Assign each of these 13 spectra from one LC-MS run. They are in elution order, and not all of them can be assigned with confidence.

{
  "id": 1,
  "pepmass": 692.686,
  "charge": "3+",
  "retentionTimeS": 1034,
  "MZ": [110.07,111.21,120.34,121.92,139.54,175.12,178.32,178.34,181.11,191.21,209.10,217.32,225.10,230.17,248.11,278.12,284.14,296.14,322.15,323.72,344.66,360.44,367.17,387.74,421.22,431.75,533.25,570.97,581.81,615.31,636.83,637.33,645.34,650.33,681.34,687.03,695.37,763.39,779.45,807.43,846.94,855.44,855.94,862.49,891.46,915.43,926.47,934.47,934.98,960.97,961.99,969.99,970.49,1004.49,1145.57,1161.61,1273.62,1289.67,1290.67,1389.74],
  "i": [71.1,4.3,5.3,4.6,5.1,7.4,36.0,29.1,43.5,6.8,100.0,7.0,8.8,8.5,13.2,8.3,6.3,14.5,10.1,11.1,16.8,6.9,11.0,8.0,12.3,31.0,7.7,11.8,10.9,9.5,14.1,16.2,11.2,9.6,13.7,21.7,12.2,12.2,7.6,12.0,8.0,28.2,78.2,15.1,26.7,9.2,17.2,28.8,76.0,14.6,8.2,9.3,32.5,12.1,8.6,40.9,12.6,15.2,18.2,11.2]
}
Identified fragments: imm(H) at 110.07, y1 at 175.12, a2 at 181.11, b2 at 209.10, int SH at 225.10, intact tag at 230.17, b3-H2O at 278.12, b3 at 296.14, int PSH at 322.15, y3^2+ at 323.72, b7^2+ at 344.66, b4 at 367.17, int PSHV at 421.22, y5^2+ at 431.75, b6-H2O at 533.25, y9-NH3^2+ at 636.83, y9-NH3^2+ 13C at 637.33, y9^2+ at 645.34, y11^2+ at 763.39, y13-NH3^2+ at 846.94, y13^2+ at 855.44, y5 at 862.49, b9 at 915.43, y15^2+ at 934.47, y16-H2O^2+ at 960.97, y16^2+ at 969.99, y8 at 1161.61, y9 at 1289.67, y9 13C at 1290.67
Potential peptides:
  HASAPSHVQPSDSEK(+229.16)NR: 99%

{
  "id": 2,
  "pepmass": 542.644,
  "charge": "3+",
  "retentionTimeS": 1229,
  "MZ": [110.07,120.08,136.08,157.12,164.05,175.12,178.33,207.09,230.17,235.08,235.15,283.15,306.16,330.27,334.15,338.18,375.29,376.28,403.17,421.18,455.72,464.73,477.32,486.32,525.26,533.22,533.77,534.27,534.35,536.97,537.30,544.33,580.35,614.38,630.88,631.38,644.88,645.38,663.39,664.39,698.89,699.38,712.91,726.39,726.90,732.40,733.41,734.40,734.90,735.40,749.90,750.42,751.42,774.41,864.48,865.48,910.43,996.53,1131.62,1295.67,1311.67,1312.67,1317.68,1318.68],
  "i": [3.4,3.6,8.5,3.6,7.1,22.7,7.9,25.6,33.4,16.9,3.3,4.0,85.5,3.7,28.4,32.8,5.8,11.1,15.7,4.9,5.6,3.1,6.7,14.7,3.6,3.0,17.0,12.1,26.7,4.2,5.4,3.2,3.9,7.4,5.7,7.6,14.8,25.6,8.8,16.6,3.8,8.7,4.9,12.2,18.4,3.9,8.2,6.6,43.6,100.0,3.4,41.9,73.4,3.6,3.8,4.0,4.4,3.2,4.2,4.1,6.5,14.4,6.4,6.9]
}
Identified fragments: imm(Y) at 136.08, y1 at 175.12, intact tag at 230.17, b2-NH3^2+ at 235.15, a1 at 330.27, y2 at 338.18, b2 at 486.32, precursor-NH3^3+ at 536.97, precursor-NH3^3+ 13C at 537.30, b6^2+ at 580.35, b3 at 614.38, b7^2+ at 644.88, y5-NH3 at 864.48, y5-NH3 13C at 865.48
Potential peptides:
  K(+229.16)QQMGK(+229.16)EYR: 70%

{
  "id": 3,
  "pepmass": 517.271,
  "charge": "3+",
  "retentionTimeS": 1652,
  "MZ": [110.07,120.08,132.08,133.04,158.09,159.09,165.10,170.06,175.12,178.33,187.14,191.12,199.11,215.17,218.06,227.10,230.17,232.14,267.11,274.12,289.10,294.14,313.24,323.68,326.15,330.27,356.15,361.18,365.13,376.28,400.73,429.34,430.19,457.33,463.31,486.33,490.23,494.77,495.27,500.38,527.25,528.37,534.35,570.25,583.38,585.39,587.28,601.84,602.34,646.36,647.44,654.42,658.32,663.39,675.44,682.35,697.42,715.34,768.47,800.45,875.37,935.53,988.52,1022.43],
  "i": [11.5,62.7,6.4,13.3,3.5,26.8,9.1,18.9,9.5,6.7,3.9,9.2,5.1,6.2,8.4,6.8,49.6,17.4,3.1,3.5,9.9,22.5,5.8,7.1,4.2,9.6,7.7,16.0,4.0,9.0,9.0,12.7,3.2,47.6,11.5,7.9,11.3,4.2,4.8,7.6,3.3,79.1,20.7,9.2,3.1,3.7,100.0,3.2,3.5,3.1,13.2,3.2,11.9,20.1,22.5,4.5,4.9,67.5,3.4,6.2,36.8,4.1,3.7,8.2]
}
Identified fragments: imm(F) at 120.08, imm(C(cam)) at 133.04, y1-NH3 at 158.09, y1 at 175.12, int PE-CO at 199.11, int C(+57.02)G at 218.06, int PE at 227.10, intact tag at 230.17, y2 at 232.14, int C(+57.02)GA at 289.10, y5^2+ at 294.14, a1 at 330.27, int PEE at 356.15, y3 at 361.18, int FC(+57.02)G at 365.13, a2 at 429.34, b2 at 457.33, y4 at 490.23, a3 at 500.38, b3 at 528.37, y5-NH3 at 570.25, y5 at 587.28, a4 at 647.44, y6 at 658.32, b4 at 675.44, y7 at 715.34, y8 at 875.37, y9 at 1022.43
Potential peptides:
  K(+229.16)VAFC(+57.02)GAPEEGR: 98%

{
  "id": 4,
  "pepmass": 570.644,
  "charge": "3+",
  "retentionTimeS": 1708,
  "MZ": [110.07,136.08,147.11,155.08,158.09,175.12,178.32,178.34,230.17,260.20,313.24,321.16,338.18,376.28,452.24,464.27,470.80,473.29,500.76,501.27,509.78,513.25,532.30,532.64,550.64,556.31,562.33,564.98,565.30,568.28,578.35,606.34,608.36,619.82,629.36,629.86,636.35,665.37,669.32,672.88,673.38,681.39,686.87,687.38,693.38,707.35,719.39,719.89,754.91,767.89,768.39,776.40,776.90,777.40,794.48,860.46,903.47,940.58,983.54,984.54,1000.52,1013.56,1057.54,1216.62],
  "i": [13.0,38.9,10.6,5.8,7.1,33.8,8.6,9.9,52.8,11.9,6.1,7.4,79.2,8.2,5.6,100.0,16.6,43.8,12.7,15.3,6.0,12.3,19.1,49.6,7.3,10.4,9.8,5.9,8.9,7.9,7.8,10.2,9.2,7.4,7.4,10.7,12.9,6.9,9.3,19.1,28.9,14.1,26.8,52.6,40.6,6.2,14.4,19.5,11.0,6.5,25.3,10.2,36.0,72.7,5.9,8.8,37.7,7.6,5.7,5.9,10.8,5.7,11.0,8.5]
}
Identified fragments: imm(Y) at 136.08, y1-NH3 at 158.09, y1 at 175.12, intact tag at 230.17, y2-NH3 at 321.16, y2 at 338.18, y7-NH3^2+ at 452.24, b2 at 473.29, y8-NH3^2+ at 500.76, y8-NH3^2+ 13C at 501.27, y11^3+ at 532.30, int K(+229.16)YG at 578.35, a3 at 608.36, b3 at 636.35, b10^2+ at 686.87, b4 at 693.38, y5-NH3 at 707.35, y7-NH3 at 903.47, y8-NH3 at 1000.52, y9-NH3 at 1057.54
Potential peptides:
  DK(+229.16)YGPPVRTEYR: 99%

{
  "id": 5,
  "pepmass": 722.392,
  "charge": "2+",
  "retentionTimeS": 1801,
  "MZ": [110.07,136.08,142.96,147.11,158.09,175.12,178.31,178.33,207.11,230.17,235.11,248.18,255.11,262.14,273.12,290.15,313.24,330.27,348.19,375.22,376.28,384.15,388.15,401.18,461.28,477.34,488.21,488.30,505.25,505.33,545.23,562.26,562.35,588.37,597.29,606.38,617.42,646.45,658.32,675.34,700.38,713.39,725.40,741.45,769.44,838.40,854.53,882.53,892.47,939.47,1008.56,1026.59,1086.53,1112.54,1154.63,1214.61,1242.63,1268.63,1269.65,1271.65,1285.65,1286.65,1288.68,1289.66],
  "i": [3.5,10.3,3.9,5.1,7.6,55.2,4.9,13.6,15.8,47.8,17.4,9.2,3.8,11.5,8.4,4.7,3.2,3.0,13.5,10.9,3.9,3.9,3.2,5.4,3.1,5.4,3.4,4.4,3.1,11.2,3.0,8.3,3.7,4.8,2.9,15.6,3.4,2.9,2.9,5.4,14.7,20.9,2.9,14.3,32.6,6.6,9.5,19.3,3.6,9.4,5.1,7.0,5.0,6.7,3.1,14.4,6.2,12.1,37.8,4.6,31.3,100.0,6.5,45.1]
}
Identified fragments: imm(Y) at 136.08, y1-NH3 at 158.09, y1 at 175.12, intact tag at 230.17, y2-NH3 at 273.12, y2 at 290.15, a1 at 330.27, int GSQD at 388.15, y3-NH3 at 401.18, b6-H2O^2+ at 461.28, a2 at 477.34, y4-NH3 at 488.21, b2-NH3 at 488.30, b2 at 505.33, y5-NH3 at 545.23, y5 at 562.26, b3-H2O at 588.37, b3 at 606.38, y6-NH3 at 658.32, y6 at 675.34, precursor-H2O^2+ at 713.39, a4 at 741.45, b4 at 769.44, y7 at 838.40, a5 at 854.53, b5 at 882.53, y8 at 939.47, b7-H2O at 1008.56, b7 at 1026.59, y9 at 1086.53, b8 at 1154.63, b9 at 1269.65
Potential peptides:
  (+229.16)-KFTYLGSQDR: 55%
  K(+229.16)FTYLGSQDR: 45%
Positional isomers that this scan does not fully resolve.

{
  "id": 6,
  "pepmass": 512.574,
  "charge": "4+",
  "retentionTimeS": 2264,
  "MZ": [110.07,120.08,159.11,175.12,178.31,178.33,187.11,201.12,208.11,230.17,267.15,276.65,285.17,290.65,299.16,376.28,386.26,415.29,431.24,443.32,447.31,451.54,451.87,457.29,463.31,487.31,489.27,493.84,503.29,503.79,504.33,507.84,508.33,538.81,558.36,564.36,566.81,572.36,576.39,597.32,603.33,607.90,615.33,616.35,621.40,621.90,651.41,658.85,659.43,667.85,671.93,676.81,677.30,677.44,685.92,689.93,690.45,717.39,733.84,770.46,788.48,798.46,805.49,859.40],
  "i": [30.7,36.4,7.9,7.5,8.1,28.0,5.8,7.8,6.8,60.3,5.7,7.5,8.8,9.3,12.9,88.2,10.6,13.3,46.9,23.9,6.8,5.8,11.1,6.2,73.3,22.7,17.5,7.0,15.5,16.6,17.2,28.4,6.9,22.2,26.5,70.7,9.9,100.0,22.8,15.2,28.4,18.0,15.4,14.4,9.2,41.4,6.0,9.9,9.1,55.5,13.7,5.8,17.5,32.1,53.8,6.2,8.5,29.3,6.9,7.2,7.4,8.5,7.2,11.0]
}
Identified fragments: intact tag at 230.17, y1 at 376.28, b2 at 415.29, b4^2+ at 443.32, y2 at 463.31, int K(+229.16)E at 487.31, b5^2+ at 507.84, y3 at 564.36, b6^2+ at 572.36, int K(+229.16)EE at 616.35, b7^2+ at 621.90, y4-H2O at 659.43, y4 at 677.44, b8^2+ at 685.92, y5-NH3 at 788.48, y5 at 805.49
Potential peptides:
  (+229.16)-KGIK(+229.16)EEVQLTSK(+229.16): 75%
  K(+229.16)GIK(+229.16)EEVQLTSK(+229.16): 20%
Positional isomers that this scan does not fully resolve.

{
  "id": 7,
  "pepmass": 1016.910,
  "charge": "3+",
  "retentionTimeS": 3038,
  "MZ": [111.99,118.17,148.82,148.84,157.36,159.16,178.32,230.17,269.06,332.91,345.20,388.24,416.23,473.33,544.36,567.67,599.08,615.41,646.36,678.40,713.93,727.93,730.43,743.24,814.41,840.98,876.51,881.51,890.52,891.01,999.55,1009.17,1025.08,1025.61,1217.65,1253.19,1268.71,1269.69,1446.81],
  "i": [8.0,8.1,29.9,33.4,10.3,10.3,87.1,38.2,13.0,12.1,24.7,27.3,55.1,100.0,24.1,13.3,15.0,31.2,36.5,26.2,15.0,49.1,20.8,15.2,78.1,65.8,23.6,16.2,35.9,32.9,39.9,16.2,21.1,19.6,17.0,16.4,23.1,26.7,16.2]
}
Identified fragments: intact tag at 230.17, y6^2+ at 416.23, y2 at 473.33, y3 at 544.36, y4 at 615.41, b3 at 646.36, b8^2+ at 678.40, b9^2+ at 727.93, y5 at 730.43, b11^2+ at 840.98, b12-H2O^2+ at 881.51, b12^2+ at 890.52, y8 at 999.55, b15^2+ at 1025.08, y16^2+ at 1025.61, y11 at 1268.71
Potential peptides:
  (+229.16)-RMEPPASK(+229.16)VPEVPTAPATDAAPK(+229.16) isolated at M+1: 99%

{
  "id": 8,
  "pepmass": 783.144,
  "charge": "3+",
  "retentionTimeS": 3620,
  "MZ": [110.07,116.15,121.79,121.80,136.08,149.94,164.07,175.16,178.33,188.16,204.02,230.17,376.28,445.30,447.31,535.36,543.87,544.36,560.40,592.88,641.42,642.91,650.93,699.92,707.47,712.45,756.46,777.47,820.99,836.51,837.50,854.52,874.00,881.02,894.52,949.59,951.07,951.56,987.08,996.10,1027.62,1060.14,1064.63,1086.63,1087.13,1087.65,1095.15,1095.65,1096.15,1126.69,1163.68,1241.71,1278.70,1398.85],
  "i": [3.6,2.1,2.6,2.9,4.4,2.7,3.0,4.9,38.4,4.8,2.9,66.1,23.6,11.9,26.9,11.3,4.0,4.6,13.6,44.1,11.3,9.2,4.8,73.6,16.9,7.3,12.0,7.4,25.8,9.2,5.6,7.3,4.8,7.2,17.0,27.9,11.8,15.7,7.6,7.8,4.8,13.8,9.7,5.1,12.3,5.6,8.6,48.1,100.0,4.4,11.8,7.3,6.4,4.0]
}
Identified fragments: intact tag at 230.17, y1 at 376.28, b2 at 445.30, y2 at 447.31, b6^2+ at 535.36, y3 at 560.40, b7^2+ at 592.88, b4 at 641.42, b9^2+ at 699.92, y4 at 707.47, b5 at 712.45, b10^2+ at 756.46, precursor-NH3^3+ at 777.47, b11^2+ at 820.99, y5 at 836.51, b12^2+ at 894.52, y6 at 949.59, b13^2+ at 951.07, b13^2+ 13C at 951.56, y14-NH3^2+ at 987.08, y7 at 1064.63, y8 at 1163.68, y9 at 1278.70, b9 at 1398.85
Potential peptides:
  (+229.16)-KSPVAK(+229.16)DVDLEFLAK(+229.16): 75%
  K(+229.16)SPVAK(+229.16)DVDLEFLAK(+229.16): 25%
Positional isomers that this scan does not fully resolve.

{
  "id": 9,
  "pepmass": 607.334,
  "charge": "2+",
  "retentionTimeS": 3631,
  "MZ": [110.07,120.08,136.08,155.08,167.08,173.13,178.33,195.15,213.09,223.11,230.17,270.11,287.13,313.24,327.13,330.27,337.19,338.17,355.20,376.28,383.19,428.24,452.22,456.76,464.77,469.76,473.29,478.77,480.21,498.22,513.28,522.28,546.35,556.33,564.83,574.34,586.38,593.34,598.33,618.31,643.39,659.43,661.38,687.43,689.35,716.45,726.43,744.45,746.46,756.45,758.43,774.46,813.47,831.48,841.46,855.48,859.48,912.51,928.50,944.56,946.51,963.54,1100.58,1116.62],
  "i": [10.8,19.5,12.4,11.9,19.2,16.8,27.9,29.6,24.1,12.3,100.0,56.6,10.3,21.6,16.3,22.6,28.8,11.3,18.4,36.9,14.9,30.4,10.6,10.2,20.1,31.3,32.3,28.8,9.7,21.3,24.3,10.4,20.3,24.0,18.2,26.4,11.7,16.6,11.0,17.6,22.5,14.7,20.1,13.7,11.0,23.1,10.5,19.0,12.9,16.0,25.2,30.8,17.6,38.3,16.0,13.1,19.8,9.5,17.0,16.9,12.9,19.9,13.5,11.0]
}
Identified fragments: b2 at 155.08, intact tag at 230.17, a4 at 355.20, y1 at 376.28, b4 at 383.19, b5-H2O at 480.21, b5 at 498.22, precursor-H2O^2+ at 598.33, y5 at 716.45, y6-H2O at 813.47, y6 at 831.48
Potential peptides:
  GPEVDVSGPK(+229.16): 60%

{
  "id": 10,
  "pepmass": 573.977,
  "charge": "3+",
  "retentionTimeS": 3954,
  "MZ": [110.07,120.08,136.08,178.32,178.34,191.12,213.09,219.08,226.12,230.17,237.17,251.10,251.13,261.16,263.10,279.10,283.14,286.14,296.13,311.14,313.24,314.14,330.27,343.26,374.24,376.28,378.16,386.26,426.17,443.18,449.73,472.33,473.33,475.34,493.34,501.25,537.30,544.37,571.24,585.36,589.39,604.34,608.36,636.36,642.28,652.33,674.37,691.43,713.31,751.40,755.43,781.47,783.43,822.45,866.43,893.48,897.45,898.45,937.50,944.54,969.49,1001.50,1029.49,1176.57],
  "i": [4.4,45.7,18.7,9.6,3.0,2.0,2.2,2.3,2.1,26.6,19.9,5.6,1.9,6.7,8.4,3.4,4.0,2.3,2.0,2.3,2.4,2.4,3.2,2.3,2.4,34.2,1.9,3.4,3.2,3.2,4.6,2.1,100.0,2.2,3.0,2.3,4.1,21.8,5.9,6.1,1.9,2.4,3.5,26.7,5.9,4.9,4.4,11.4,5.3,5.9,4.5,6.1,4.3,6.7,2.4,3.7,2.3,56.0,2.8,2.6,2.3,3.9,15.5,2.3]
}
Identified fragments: imm(F) at 120.08, imm(Y) at 136.08, intact tag at 230.17, y2^2+ at 237.17, int DY-CO at 251.10, int FD at 263.10, int DY at 279.10, int YF-CO at 283.14, int YF at 311.14, a1 at 330.27, y1 at 376.28, int DYF at 426.17, b5^2+ at 449.73, y2 at 473.33, y3 at 544.37, a3 at 608.36, b3 at 636.36, y4 at 691.43, a4 at 755.43, b4 at 783.43, b5 at 898.45, y6 at 937.50, a6 at 1001.50, b6 at 1029.49, b7 at 1176.57
Potential peptides:
  K(+229.16)DYFDMFAPK(+229.16): 90%

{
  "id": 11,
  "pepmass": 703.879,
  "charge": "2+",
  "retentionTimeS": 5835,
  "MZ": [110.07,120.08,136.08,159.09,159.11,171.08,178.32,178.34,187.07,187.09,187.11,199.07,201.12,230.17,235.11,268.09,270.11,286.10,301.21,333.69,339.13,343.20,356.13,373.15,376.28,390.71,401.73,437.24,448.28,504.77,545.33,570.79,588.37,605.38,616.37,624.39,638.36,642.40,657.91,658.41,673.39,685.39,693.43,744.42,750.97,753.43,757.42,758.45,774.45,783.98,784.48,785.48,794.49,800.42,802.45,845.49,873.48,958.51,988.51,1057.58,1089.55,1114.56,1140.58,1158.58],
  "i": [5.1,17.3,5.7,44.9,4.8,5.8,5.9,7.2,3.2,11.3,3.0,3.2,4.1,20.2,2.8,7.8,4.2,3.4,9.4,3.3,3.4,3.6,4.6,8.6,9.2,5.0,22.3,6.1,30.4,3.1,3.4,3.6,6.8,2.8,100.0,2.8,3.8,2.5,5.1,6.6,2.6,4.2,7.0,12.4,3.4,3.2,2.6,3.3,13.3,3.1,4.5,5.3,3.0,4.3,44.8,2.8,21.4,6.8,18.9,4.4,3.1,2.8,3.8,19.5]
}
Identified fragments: imm(F) at 120.08, imm(W) at 159.09, int AD at 187.07, intact tag at 230.17, b1 at 301.21, int WAD at 373.15, b2 at 448.28, b3 at 545.33, a4 at 588.37, b4 at 616.37, a5 at 774.45, b5 at 802.45, a6 at 845.49, b6 at 873.48, b7 at 988.51, b9-H2O at 1158.58
Potential peptides:
  (+229.16)-AFPAWADTSVL: 99%

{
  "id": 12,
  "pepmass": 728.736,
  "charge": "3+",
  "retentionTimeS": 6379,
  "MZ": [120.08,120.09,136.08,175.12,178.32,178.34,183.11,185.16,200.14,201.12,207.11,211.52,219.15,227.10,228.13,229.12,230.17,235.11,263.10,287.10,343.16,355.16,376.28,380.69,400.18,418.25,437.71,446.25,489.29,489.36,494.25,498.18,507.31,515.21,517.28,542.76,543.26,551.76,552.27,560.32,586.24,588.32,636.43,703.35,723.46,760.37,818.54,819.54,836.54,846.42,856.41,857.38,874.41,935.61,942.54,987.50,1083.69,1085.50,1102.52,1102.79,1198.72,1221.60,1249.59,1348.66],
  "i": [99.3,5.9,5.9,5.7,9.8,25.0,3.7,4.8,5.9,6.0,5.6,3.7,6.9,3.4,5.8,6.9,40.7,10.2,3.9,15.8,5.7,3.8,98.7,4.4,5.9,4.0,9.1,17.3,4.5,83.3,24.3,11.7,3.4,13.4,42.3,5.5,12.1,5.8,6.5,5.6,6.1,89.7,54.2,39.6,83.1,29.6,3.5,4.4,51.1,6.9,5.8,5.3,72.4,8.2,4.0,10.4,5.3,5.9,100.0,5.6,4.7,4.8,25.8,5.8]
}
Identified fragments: imm(F) at 120.08, int LS-H2O at 183.11, int NL-CO at 200.14, int LS at 201.12, int SF-CO at 207.11, int NL at 228.13, int LD at 229.12, intact tag at 230.17, int SF at 235.11, int DF at 263.10, int N(+0.98)GN at 287.10, int NLD at 343.16, y1 at 376.28, int N(+0.98)GNL at 400.18, a2 at 418.25, b2 at 446.25, a3 at 489.29, y2 at 489.36, b3 at 517.28, a4 at 560.32, b4 at 588.32, y3 at 636.43, b5 at 703.35, y4 at 723.46, b6 at 760.37, y5 at 836.54, a7 at 846.42, b7-H2O at 856.41, b7-NH3 at 857.38, b7 at 874.41, y6 at 935.61, b8 at 987.50, b9-NH3 at 1085.50, b9 at 1102.52, a10 at 1221.60, b10 at 1249.59, b11 at 1348.66
Potential peptides:
  (+229.16)-SEAAN(+0.98)GNLDFVLSFLK(+229.16): 99%

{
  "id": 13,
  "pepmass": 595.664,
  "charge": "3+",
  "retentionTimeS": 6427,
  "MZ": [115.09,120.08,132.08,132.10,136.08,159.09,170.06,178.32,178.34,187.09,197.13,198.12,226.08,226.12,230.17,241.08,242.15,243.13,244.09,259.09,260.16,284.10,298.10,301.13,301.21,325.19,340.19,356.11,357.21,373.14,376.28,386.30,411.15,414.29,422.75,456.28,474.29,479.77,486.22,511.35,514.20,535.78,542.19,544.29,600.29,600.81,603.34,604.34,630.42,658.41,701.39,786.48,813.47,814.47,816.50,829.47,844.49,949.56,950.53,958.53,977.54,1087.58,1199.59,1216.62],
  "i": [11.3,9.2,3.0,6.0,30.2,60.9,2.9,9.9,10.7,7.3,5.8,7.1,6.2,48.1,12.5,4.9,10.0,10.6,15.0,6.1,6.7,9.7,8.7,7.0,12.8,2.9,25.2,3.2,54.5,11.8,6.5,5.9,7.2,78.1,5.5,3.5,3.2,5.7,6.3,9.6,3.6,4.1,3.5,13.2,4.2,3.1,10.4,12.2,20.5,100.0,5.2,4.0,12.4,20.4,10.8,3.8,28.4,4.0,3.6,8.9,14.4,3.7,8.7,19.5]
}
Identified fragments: imm(F) at 120.08, y1 at 132.10, imm(W) at 159.09, int VP at 197.13, int PQ-CO at 198.12, int NE-H2O at 226.08, int PQ at 226.12, intact tag at 230.17, int EE-H2O at 241.08, y2-H2O at 242.15, y2-NH3 at 243.13, int NE at 244.09, int EE at 259.09, y2 at 260.16, int WN at 301.13, b1 at 301.21, int VPQ at 325.19, y3-NH3 at 340.19, y3 at 357.21, int NEE at 373.14, a2 at 386.30, b2 at 414.29, y4 at 456.28, int NEEI at 486.22, b3 at 511.35, int LPFW at 544.29, a4 at 630.42, b4 at 658.41, a5 at 816.50, b5 at 844.49, b6 at 958.53, b7 at 1087.58, b8-NH3 at 1199.59, b8 at 1216.62
Potential peptides:
  (+229.16)-ALPFWNEEIVPQI: 99%

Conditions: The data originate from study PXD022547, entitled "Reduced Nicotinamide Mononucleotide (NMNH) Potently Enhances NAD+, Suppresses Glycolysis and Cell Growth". The analysed material came from Homo sapiens. Proteins extracted in 8 M urea, reduced, alkylated, trypsin digested 14 h, TMT sixplex labelled, pooled, desalted, HPLC fractionated; nano-LC-MS/MS on Orbitrap Fusion Lumos in data-dependent acquisition. Sample details: material: cultured cells. The protein sample was treated with trypsin for digestion. For these measurements the instrument was Orbitrap Fusion Lumos and fragmentation was done by HCD.